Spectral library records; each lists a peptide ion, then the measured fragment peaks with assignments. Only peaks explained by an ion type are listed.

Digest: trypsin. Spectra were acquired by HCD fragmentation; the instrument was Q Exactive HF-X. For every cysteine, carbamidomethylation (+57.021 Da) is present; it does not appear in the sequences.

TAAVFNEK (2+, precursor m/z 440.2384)
129.104	99	y1-H2O+
130.088	86	y1-NH3+
145.099	49	a2+
147.115	100	y1+
173.095	28	b2+
390.204	8	y3+
537.274	19	y4+
636.344	12	y5+
707.382	32	y6+
ID confidence: 99%

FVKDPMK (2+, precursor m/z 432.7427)
120.083	100	imm F
129.104	62	y1-H2O+
130.088	21	y1-NH3+
147.115	40	y1+
201.108	11	int PM-CO
219.152	62	a2+
229.104	13	int PM
244.134	13	int KD
247.148	12	b2+
278.157	13	y2+
375.211	81	y3+
423.739	6	prec-H2O++
472.227	8	y4-H2O+
490.276	44	b4+
618.338	43	y5+
717.405	16	y6+
718.372	8	b6+
ID confidence: 99%

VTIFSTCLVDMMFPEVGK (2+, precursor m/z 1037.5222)
120.083	10	imm F
129.104	6	y1-H2O+
147.115	5	y1+
173.131	7	a2+
183.115	11	b2-H2O+
201.126	16	b2+
204.137	31	y2+
215.142	6	int TI
227.106	10	int PE
233.168	8	int IF-CO
261.164	7	int IF
296.201	47	b3-H2O+
303.207	19	y3+
314.211	10	b3+
326.176	10	int PEV
374.174	4	int FPE
432.247	4	y4+
433.288	7	a4+
461.282	5	b4+
511.291	5	y5-H2O+
529.305	100	y5+
676.378	27	y6+
807.419	12	y7+
938.462	11	y8+
1053.488	26	y9+
1136.578	6	b10+
1152.557	19	y10+
1265.643	10	y11+
1267.627	4	b11+
1425.675	10	y12+
1526.728	8	y13+
1613.762	9	y14+
1614.763	10	y14+ 13C
1760.829	4	y15+
ID confidence: 99%